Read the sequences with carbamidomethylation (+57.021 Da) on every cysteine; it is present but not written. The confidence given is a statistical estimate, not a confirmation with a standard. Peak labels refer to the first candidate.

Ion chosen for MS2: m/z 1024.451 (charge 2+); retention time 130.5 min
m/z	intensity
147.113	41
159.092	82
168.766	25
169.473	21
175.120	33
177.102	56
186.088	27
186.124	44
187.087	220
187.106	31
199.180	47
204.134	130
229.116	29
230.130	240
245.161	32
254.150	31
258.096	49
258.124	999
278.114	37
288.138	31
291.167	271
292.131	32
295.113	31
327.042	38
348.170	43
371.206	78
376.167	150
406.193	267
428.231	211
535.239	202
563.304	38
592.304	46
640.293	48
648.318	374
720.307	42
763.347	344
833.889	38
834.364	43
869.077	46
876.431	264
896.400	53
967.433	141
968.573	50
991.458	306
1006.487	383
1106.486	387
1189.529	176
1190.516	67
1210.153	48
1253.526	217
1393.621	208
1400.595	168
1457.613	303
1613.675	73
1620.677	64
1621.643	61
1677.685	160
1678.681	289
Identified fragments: 147.113 y1; 159.092 Imm-W; 186.124 y2-18; 187.106 y2-17; 204.134 y2; 230.130 a2; 258.124 b2; 278.114 int. GYG; 291.167 y3; 295.113 int. FM[Oxidation]; 371.206 b3; 406.193 y4; 428.231 b4; 535.239 y5; 648.318 b6; 720.307 y13-18(2+); 763.347 y7; 876.431 y8; 991.458 y9; 1106.486 y10; 1189.529 y11-64; 1253.526 y11; 1393.621 y13-64; 1400.595 b12; 1457.613 y13; 1620.677 y14; 1677.685 y15; 1678.681 y15+i
Sequences that fit: {"AWLGYGFM[Oxidation]N[Deamidated]DIDLEDSGK": 0.99}
Elemental formula: C91H130N20O32S; Explained intensity: 75%; Cleavages seen: 16 of 17; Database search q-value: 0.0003; Species: Bdellovibrio bacteriovorus; Residues the ladder does not order: A1-W2

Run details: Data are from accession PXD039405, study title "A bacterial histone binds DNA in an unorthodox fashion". Experimental condition: organism: Bdellovibrio bacteriovorus; material: cells; extract: whole cell extract; method: Q Exactive, HCD, 120 min gradient. For digestion, trypsin was used. The fragmentation method was HCD.